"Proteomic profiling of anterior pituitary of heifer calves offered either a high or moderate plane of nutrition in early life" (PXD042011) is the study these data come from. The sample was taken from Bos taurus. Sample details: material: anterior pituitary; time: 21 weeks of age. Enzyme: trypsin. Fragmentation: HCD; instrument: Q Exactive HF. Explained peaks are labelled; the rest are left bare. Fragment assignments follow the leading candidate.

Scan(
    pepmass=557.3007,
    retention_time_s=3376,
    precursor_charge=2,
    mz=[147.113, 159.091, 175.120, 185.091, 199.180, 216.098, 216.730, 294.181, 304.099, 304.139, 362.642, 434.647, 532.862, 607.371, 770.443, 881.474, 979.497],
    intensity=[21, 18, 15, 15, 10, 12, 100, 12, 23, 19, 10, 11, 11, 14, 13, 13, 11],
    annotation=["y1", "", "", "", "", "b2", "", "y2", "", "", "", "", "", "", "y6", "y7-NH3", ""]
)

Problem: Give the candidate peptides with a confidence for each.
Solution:
- TNQYSILFK, very strong

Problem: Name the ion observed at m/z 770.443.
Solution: What appears at m/z 770.443 is y6, namely the last 6 residues (YSILFK), charge 1+.

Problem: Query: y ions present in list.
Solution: y1, y2 and y6.